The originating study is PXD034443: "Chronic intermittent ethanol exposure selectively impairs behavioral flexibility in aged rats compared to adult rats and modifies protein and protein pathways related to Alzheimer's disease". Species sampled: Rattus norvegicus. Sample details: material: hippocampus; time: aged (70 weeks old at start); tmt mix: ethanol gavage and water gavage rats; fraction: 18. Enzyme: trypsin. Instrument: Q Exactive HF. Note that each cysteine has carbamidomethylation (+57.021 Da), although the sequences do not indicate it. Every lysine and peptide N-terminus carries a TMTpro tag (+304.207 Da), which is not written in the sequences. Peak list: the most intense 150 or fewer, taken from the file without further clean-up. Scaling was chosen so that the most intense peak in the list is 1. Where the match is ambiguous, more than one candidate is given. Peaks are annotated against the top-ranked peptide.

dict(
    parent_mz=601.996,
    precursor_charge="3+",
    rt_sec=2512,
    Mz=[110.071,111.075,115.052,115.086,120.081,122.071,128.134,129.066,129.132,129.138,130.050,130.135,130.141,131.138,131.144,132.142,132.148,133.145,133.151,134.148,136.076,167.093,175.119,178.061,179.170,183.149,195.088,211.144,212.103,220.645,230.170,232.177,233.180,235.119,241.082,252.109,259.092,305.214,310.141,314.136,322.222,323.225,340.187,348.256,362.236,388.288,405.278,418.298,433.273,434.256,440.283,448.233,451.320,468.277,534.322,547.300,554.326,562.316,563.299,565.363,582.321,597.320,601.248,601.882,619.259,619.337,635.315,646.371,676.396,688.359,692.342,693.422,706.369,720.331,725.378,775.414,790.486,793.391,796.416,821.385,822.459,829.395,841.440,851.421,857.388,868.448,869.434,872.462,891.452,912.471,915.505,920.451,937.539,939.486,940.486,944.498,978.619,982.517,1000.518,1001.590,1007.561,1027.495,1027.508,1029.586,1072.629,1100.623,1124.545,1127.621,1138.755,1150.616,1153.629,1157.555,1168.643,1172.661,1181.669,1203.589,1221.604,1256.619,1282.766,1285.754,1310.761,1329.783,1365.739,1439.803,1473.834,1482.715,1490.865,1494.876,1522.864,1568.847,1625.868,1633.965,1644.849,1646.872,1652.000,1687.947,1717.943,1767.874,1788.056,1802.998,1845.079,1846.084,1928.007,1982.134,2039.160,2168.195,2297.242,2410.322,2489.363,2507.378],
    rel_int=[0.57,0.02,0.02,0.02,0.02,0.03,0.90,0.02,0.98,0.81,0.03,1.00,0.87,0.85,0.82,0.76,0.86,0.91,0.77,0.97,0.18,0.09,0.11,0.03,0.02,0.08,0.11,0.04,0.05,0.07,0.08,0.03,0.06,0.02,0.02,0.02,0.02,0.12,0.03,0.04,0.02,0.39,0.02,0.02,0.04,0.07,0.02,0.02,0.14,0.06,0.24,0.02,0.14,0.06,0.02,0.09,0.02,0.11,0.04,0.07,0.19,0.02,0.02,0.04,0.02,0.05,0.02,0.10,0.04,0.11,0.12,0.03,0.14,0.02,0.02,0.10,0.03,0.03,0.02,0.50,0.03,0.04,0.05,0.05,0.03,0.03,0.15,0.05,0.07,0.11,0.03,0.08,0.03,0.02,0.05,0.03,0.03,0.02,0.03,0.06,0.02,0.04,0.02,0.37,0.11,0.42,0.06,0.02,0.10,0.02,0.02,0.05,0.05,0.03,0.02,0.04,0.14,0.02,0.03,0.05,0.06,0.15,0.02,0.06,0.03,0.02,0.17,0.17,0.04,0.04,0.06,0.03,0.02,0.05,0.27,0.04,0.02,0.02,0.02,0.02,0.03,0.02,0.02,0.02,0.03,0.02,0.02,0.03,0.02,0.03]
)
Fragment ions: 451.320 -> y1 +K; 565.363 -> y2 +N; 693.422 -> y3 +Q; 822.459 -> y4 +E; 468.277 -> y5(2+) +I; 434.256 -> b1 +E; 619.337 -> b3 +NA; 706.369 -> b4 +S; 869.434 -> b5 +Y; 982.517 -> b6 +I; 676.396 -> y3-17; 688.359 -> b4-18; 851.421 -> b5-18; 1221.604 -> b8-18; 841.440 -> a5; 136.076 -> immonium Y; 305.214 -> whole tag; 128.134 -> reporter; 129.132 -> reporter; 129.138 -> reporter; 130.135 -> reporter; 130.141 -> reporter; 131.138 -> reporter; 131.144 -> reporter; 132.142 -> reporter; 132.148 -> reporter; 133.145 -> reporter; 133.151 -> reporter; 134.148 -> reporter
Assignment: ENASYIEQNK
How sure: 90%
Modified residues: only the fixed ones | Calculated mass: 1802.9660 Da | Share of listed intensity explained: 60% | Backbone bonds with an ion: 8 of 9 | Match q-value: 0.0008 | Protein's organism: Rattus norvegicus | Neutral mass: 1802.966 Da | Order not shown by the fragments: N2-A3